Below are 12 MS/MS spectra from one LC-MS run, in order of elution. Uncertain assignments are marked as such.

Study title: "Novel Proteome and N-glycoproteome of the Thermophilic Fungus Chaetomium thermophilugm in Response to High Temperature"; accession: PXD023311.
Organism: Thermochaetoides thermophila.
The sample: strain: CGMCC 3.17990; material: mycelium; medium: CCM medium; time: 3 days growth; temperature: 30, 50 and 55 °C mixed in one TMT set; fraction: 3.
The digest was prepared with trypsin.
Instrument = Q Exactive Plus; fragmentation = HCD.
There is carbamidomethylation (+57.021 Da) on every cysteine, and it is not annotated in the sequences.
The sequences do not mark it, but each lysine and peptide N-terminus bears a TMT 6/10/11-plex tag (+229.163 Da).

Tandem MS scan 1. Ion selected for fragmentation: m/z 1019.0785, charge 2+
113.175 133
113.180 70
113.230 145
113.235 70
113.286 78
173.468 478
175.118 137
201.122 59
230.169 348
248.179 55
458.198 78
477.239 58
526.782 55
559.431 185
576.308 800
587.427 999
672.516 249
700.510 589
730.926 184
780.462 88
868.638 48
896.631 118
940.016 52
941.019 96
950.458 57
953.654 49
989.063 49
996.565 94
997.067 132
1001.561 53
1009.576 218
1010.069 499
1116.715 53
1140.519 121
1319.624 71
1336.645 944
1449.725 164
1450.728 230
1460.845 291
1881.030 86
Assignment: KIPVGYSAADVSTNR as its M+1 isotope
ID confidence: near certain
Competing matches: -
Fragment ions:
113.175 133 none
113.180 70 none
113.230 145 none
113.235 70 none
113.286 78 none
173.468 478 none
175.118 137 y1
201.122 59 none
230.169 348 cleaved tag
248.179 55 none
458.198 78 none
477.239 58 y4
526.782 55 none
559.431 185 a1
576.308 800 y5
587.427 999 b1
672.516 249 a2
700.510 589 b2
730.926 184 b10^2
780.462 88 b11^2
868.638 48 a4
896.631 118 b4
940.016 52 none
941.019 96 none
950.458 57 none
953.654 49 b5
989.063 49 none
996.565 94 none
997.067 132 none
1001.561 53 none
1009.576 218 parent-H2O^2
1010.069 499 parent-NH3^2
1116.715 53 b6
1140.519 121 y11
1319.624 71 y13-NH3
1336.645 944 y13
1449.725 164 y14
1450.728 230 y14 13C
1460.845 291 b10
1881.030 86 none

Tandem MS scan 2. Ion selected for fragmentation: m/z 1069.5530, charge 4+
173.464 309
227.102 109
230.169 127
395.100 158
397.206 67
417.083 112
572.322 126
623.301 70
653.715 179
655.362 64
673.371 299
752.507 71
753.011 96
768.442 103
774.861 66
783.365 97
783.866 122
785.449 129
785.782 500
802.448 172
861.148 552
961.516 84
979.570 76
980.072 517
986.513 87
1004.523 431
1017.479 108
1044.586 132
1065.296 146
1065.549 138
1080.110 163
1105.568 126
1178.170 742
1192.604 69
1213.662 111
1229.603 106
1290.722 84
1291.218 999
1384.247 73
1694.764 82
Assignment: DNLTLW(+31.99)TSSDNGEPEPVAEPSKEEKPAEEK
ID confidence: toss-up
Competing matches: -
Fragment ions:
173.464 309 none
227.102 109 internal EP
230.169 127 cleaved tag
395.100 158 none
397.206 67 internal EPVA
417.083 112 none
572.322 126 b3
623.301 70 internal PEPVAE
653.715 179 y11^3
655.362 64 b4-H2O
673.371 299 b4
752.507 71 none
753.011 96 none
768.442 103 b5-H2O
774.861 66 none
783.365 97 none
783.866 122 none
785.449 129 none
785.782 500 y15^3
802.448 172 y5
861.148 552 y17^3
961.516 84 none
979.570 76 none
980.072 517 y11^2
986.513 87 b6-H2O
1004.523 431 b6
1017.479 108 none
1044.586 132 y12^2
1065.296 146 parent-NH3^4
1065.549 138 parent-NH3^4 13C
1080.110 163 y13^2
1105.568 126 b7
1178.170 742 y15^2
1192.604 69 b8
1213.662 111 none
1229.603 106 none
1290.722 84 none
1291.218 999 y17^2
1384.247 73 y19^2
1694.764 82 b13

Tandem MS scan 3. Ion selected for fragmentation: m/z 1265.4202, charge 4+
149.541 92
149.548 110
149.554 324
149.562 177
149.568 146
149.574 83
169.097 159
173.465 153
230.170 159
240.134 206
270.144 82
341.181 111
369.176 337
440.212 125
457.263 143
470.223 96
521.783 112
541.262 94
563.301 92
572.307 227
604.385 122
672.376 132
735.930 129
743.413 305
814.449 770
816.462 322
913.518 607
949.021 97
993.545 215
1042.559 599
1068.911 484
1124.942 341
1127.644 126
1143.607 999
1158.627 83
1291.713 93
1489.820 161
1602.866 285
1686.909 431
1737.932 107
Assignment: LEEAAAVETPAAEATPAPEPVAEAQEKPAEEPEAKPDVEK as its M+3 isotope
ID confidence: very likely
Competing matches: -
Fragment ions:
149.541 92 none
149.548 110 none
149.554 324 none
149.562 177 none
149.568 146 none
149.574 83 none
169.097 159 internal PA
173.465 153 none
230.170 159 cleaved tag
240.134 206 internal PAA
270.144 82 internal TPA
341.181 111 internal TPAA
369.176 337 internal PAAE
440.212 125 internal PAAEA
457.263 143 none
470.223 96 none
521.783 112 none
541.262 94 internal PAAEAT
563.301 92 none
572.307 227 none
604.385 122 y3
672.376 132 b4
735.930 129 y9^2
743.413 305 b5
814.449 770 b6
816.462 322 y5
913.518 607 b7
949.021 97 y13^2
993.545 215 y21^3
1042.559 599 b8
1068.911 484 y23^3
1124.942 341 y25^3
1127.644 126 y14^2
1143.607 999 b9
1158.627 83 y26^3
1291.713 93 y17^2
1489.820 161 y21^2
1602.866 285 y23^2
1686.909 431 y25^2
1737.932 107 none

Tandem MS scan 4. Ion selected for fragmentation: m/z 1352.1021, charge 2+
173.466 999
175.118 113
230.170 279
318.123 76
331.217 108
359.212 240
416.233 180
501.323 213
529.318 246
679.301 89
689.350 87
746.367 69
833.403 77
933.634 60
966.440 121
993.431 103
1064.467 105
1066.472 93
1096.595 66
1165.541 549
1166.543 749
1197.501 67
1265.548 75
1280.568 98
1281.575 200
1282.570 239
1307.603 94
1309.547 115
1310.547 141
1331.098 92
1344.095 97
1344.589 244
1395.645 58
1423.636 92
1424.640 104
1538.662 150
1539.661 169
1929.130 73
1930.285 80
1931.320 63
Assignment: EGICGSCAMNIN(+0.98)GTNTLACLCR as its M+1 isotope
ID confidence: very likely
Competing matches: -
Fragment ions:
173.466 999 none
175.118 113 y1
230.170 279 cleaved tag
318.123 76 y2-NH3
331.217 108 a1
359.212 240 b1
416.233 180 b2
501.323 213 a3
529.318 246 b3
679.301 89 y5
689.350 87 b4
746.367 69 b5
833.403 77 b6
933.634 60 none
966.440 121 none
993.431 103 b7
1064.467 105 b8
1066.472 93 none
1096.595 66 none
1165.541 549 y10
1166.543 749 y10 13C
1197.501 67 none
1265.548 75 none
1280.568 98 y11
1281.575 200 y11 13C
1282.570 239 y11 13C2
1307.603 94 none
1309.547 115 b10
1310.547 141 b10 13C
1331.098 92 none
1344.095 97 none
1344.589 244 none
1395.645 58 none
1423.636 92 none
1424.640 104 none
1538.662 150 none
1539.661 169 none
1929.130 73 none
1930.285 80 none
1931.320 63 none

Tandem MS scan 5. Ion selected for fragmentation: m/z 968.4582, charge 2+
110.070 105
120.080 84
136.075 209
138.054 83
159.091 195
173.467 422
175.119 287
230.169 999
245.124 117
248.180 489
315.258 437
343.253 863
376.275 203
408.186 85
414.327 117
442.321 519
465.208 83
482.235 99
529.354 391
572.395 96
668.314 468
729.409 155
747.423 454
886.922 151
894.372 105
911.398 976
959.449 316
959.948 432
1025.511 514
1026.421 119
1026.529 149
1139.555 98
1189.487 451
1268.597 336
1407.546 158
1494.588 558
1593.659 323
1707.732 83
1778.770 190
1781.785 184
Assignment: LVSW(+31.99)YDNEWGYSR
ID confidence: very likely
Competing matches: -
Fragment ions:
110.070 105 none
120.080 84 none
136.075 209 imm(Y)
138.054 83 none
159.091 195 imm(W)
173.467 422 none
175.119 287 y1
230.169 999 cleaved tag
245.124 117 y2-NH3
248.180 489 none
315.258 437 a1
343.253 863 b1
376.275 203 none
408.186 85 y3-NH3
414.327 117 a2
442.321 519 b2
465.208 83 y4-NH3
482.235 99 y4
529.354 391 b3
572.395 96 none
668.314 468 y5
729.409 155 b4-H2O
747.423 454 b4
886.922 151 none
894.372 105 y7-NH3
911.398 976 y7
959.449 316 parent-H2O^2
959.948 432 parent-NH3^2
1025.511 514 b6
1026.421 119 y8
1026.529 149 none
1139.555 98 b7
1189.487 451 y9
1268.597 336 b8
1407.546 158 y10
1494.588 558 y11
1593.659 323 y12
1707.732 83 none
1778.770 190 none
1781.785 184 none

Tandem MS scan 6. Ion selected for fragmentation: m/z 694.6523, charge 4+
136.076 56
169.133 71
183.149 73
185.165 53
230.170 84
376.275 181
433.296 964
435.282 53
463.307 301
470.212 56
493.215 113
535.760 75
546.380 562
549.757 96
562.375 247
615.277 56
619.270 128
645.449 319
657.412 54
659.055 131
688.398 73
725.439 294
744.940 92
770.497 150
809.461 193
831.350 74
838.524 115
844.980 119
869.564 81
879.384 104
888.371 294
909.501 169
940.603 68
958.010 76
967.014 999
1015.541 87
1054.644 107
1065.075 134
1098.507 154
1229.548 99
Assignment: VQLSLVANPSHLEAEDPVVLGK as its M+2 isotope
ID confidence: near certain
Competing matches: -
Fragment ions:
136.076 56 none
169.133 71 none
183.149 73 none
185.165 53 none
230.170 84 cleaved tag
376.275 181 y1
433.296 964 y2
435.282 53 none
463.307 301 none
470.212 56 none
493.215 113 none
535.760 75 none
546.380 562 y3
549.757 96 none
562.375 247 none
615.277 56 none
619.270 128 none
645.449 319 y4
657.412 54 b4
659.055 131 none
688.398 73 b11^2
725.439 294 none
744.940 92 b12^2
770.497 150 b5
809.461 193 b13^2
831.350 74 none
838.524 115 none
844.980 119 b14^2
869.564 81 b6
879.384 104 none
888.371 294 none
909.501 169 b15^2
940.603 68 b7
958.010 76 b16-H2O^2
967.014 999 b16^2
1015.541 87 b17^2
1054.644 107 b8
1065.075 134 b18^2
1098.507 154 none
1229.548 99 none

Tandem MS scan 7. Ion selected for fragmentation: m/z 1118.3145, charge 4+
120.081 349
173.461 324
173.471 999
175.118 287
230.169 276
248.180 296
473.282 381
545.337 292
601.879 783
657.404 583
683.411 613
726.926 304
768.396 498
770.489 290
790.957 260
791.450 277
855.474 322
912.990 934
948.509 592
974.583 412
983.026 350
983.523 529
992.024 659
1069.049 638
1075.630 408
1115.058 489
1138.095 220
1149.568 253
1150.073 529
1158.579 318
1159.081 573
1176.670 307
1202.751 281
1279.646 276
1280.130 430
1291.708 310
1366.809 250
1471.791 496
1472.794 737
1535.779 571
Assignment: KSNTSILYSQEDASMDSLETFQPM(+15.99)DTTGFIAIQGIR as its M+1 isotope
ID confidence: very likely
Competing matches: -
Fragment ions:
120.081 349 imm(F)
173.461 324 none
173.471 999 none
175.118 287 y1
230.169 276 cleaved tag
248.180 296 none
473.282 381 y4
545.337 292 b6^2
601.879 783 b7^2
657.404 583 y6
683.411 613 b8^2
726.926 304 b9^2
768.396 498 y14^2
770.489 290 y7
790.957 260 b10^2
791.450 277 none
855.474 322 b11^2
912.990 934 b12^2
948.509 592 b13^2
974.583 412 y9
983.026 350 b14-H2O^2
983.523 529 b14-H2O^2 13C
992.024 659 b14^2
1069.049 638 none
1075.630 408 y10
1115.058 489 b16^2
1138.095 220 none
1149.568 253 b17-H2O^2
1150.073 529 b17-H2O^2 13C
1158.579 318 b17^2
1159.081 573 b17^2 13C
1176.670 307 y11
1202.751 281 b7
1279.646 276 b19^2
1280.130 430 none
1291.708 310 y12
1366.809 250 none
1471.791 496 y14-CH4SO
1472.794 737 y14-CH4SO 13C
1535.779 571 y14

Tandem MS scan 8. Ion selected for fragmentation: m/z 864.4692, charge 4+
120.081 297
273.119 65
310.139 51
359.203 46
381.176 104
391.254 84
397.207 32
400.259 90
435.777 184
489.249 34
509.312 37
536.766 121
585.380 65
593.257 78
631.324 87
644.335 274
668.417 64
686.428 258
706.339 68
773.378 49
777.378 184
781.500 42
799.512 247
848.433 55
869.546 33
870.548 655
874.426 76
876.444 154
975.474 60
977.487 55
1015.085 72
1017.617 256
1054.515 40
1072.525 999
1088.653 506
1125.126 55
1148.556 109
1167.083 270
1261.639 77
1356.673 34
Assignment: AAEEFAEQVGYPVLVRPSYVLSGAAMTVIR as its M+2 isotope
ID confidence: toss-up
Competing matches: -
Fragment ions:
120.081 297 imm(F)
273.119 65 none
310.139 51 none
359.203 46 none
381.176 104 none
391.254 84 none
397.207 32 none
400.259 90 none
435.777 184 none
489.249 34 none
509.312 37 none
536.766 121 none
585.380 65 none
593.257 78 none
631.324 87 none
644.335 274 none
668.417 64 none
686.428 258 none
706.339 68 none
773.378 49 none
777.378 184 none
781.500 42 none
799.512 247 none
848.433 55 b6
869.546 33 none
870.548 655 none
874.426 76 none
876.444 154 none
975.474 60 none
977.487 55 b7
1015.085 72 y19^2
1017.617 256 none
1054.515 40 none
1072.525 999 none
1088.653 506 none
1125.126 55 y21^2
1148.556 109 none
1167.083 270 none
1261.639 77 b10
1356.673 34 none

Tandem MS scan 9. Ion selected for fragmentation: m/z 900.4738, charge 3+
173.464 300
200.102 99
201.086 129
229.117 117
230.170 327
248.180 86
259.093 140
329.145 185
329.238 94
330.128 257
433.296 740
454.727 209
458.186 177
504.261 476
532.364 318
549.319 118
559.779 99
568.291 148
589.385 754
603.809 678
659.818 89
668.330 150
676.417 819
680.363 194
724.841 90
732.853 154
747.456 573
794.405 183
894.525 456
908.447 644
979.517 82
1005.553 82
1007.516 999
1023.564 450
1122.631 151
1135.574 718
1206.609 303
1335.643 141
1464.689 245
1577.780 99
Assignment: no confident match

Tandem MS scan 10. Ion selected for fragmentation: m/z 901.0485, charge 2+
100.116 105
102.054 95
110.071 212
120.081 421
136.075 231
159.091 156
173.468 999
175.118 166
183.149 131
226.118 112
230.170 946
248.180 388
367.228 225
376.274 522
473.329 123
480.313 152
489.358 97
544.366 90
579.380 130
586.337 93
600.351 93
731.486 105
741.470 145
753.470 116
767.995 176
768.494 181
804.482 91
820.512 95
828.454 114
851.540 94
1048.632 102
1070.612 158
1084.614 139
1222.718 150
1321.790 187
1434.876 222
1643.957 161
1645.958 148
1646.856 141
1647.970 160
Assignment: HLVAAVLDELLK with a sodium ion in place of a proton (+21.982 Da); the site is not settled
ID confidence: very likely
Competing matches: -
Fragment ions:
100.116 105 none
102.054 95 imm(E)
110.071 212 imm(H)
120.081 421 none
136.075 231 none
159.091 156 none
173.468 999 none
175.118 166 none
183.149 131 none
226.118 112 none
230.170 946 cleaved tag
248.180 388 none
367.228 225 b1
376.274 522 y1
473.329 123 none
480.313 152 b2
489.358 97 y2
544.366 90 none
579.380 130 b3
586.337 93 none
600.351 93 none
731.486 105 y4
741.470 145 none
753.470 116 none
767.995 176 none
768.494 181 none
804.482 91 none
820.512 95 b6
828.454 114 none
851.540 94 none
1048.632 102 none
1070.612 158 b8
1084.614 139 none
1222.718 150 y9
1321.790 187 y10
1434.876 222 y11
1643.957 161 none
1645.958 148 none
1646.856 141 none
1647.970 160 none

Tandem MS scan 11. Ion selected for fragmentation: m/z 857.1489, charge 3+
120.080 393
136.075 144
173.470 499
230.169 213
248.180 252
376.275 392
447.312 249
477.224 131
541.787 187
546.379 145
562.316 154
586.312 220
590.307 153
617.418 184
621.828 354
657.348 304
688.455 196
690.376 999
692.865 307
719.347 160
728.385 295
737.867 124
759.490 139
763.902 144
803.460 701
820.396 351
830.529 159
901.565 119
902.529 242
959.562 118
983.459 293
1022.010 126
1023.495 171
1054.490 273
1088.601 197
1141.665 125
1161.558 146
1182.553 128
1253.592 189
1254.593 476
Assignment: AEALAQ(+0.98)GASAAAAAAAAAAAAAAVAK
ID confidence: likely
Competing matches: -
Fragment ions:
120.080 393 none
136.075 144 none
173.470 499 none
230.169 213 cleaved tag
248.180 252 none
376.275 392 y1
447.312 249 y2
477.224 131 none
541.787 187 none
546.379 145 y3
562.316 154 none
586.312 220 none
590.307 153 none
617.418 184 y4
621.828 354 none
657.348 304 none
688.455 196 y5
690.376 999 none
692.865 307 none
719.347 160 none
728.385 295 none
737.867 124 none
759.490 139 y6
763.902 144 none
803.460 701 none
820.396 351 none
830.529 159 y7
901.565 119 y8
902.529 242 none
959.562 118 none
983.459 293 none
1022.010 126 none
1023.495 171 none
1054.490 273 none
1088.601 197 none
1141.665 125 none
1161.558 146 none
1182.553 128 none
1253.592 189 none
1254.593 476 none

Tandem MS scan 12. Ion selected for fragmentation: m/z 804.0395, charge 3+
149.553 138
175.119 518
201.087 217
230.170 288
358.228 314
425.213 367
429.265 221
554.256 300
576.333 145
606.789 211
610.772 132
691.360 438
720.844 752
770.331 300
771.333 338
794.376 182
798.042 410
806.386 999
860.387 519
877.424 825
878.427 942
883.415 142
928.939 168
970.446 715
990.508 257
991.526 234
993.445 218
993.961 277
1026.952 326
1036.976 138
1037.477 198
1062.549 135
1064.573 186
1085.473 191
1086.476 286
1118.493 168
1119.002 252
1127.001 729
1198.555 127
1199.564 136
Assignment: QAFDDAIAELDSLSEESYR with a sodium ion in place of a proton (+21.982 Da); the site is not settled
ID confidence: very likely
Competing matches: -
Fragment ions:
149.553 138 none
175.119 518 y1
201.087 217 none
230.170 288 cleaved tag
358.228 314 b1
425.213 367 y3
429.265 221 b2
554.256 300 y4
576.333 145 b3
606.789 211 none
610.772 132 none
691.360 438 b4
720.844 752 none
770.331 300 y6
771.333 338 none
794.376 182 none
798.042 410 parent-H2O^3
806.386 999 b5
860.387 519 y15^2
877.424 825 b6
878.427 942 none
883.415 142 y7
928.939 168 none
970.446 715 y8
990.508 257 b7
991.526 234 none
993.445 218 none
993.961 277 none
1026.952 326 y18^2
1036.976 138 none
1037.477 198 none
1062.549 135 none
1064.573 186 none
1085.473 191 y9
1086.476 286 none
1118.493 168 none
1119.002 252 none
1127.001 729 none
1198.555 127 y10
1199.564 136 y10 13C